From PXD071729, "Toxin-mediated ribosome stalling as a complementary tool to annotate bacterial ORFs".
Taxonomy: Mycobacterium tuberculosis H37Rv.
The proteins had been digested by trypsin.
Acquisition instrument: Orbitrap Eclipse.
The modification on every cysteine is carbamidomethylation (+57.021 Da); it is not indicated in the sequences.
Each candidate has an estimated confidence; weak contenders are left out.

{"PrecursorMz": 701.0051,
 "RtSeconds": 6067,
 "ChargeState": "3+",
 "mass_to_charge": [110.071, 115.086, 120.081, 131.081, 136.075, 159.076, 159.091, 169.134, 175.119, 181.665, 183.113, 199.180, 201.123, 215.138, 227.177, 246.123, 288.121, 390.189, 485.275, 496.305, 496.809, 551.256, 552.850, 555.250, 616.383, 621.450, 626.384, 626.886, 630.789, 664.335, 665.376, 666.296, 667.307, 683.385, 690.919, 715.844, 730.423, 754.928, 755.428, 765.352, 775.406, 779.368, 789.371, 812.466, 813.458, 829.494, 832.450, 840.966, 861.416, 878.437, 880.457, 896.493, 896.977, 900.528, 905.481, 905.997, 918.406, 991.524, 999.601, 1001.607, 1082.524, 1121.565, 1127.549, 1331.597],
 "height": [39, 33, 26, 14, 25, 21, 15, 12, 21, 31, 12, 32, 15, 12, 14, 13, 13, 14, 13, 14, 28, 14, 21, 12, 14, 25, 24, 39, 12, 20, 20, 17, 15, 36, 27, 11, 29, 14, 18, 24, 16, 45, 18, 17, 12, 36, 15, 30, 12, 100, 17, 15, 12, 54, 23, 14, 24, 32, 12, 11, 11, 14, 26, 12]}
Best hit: LLEEWVADQVEAYQHDR
Match confidence: 0.90
Modified residues: none; Calculated mass: 2099.9912 Da; Intensity explained: 17%; Cleavages seen: 7 of 16; Neutral mass: 2099.993 Da; Stretches of unproven order: E3-W5, D8-V10, A12-D16
Peak annotations: 110.071 imm H | 199.180 a2 | 136.075 imm Y | 918.406 y7 | 175.119 y1 | 789.371 y6 | 666.296 y11^2 | 159.091 imm W | 227.177 b2 | 630.789 y10^2 | 1331.597 y11 | 715.844 y12^2
Probably co-isolated: SAEVADAIGTSTVAVNSLLQR/3 at m/z 701.38, with 159.076 b2 | 288.121 b3 | 616.383 y5 | 730.423 y6 | 829.494 y7 | 900.528 y8 | 999.601 y9